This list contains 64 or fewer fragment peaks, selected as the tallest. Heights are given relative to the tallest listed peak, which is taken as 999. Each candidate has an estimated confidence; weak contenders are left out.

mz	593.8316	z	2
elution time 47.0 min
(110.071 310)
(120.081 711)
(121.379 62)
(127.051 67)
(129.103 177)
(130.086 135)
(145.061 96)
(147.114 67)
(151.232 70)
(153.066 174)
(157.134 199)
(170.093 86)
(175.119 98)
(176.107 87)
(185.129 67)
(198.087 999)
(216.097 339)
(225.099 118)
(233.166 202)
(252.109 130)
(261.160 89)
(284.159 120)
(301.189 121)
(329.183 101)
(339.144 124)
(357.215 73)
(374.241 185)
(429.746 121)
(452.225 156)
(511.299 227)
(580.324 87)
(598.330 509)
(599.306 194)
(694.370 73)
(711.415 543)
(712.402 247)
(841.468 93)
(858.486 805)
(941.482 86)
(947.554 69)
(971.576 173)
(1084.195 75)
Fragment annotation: 110.071 = imm(H), 120.081 = imm(F), 127.051 = b2-H2O, 129.103 = y1-H2O, 130.086 = y1-NH3, 145.061 = b2, 147.114 = y1, 157.134 = int(AL-CO), 185.129 = int(AL), 198.087 = b3-H2O, 216.097 = b3, 225.099 = int(SH), 233.166 = int(LF-CO), 252.109 = int(HN), 261.160 = int(LF), 301.189 = a4, 329.183 = b4, 339.144 = int(SHN), 357.215 = y3-NH3, 374.241 = y3, 429.746 = y7++, 452.225 = int(LSHN), 511.299 = y4, 580.324 = y5-H2O, 598.330 = y5, 711.415 = y6, 841.468 = y7-NH3, 858.486 = y7, 971.576 = y8
Ranked matches: {"GSALFLSHNLK": "very strong, 99%"}
Precursor error: -1.7 ppm | Share of listed intensity explained: 83% | Cleavages seen: 8 of 10 | Protein's organism: Homo sapiens | Stretches of unproven order: G1-S2, N9-L10

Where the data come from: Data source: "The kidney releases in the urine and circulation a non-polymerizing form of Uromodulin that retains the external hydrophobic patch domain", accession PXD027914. Taxonomy: Homo sapiens. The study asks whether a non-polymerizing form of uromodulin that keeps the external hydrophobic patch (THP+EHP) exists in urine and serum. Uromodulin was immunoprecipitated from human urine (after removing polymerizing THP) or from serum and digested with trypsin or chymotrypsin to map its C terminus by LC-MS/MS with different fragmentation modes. The peptides come from proteins digested with trypsin. How were the ions fragmented? By HCD.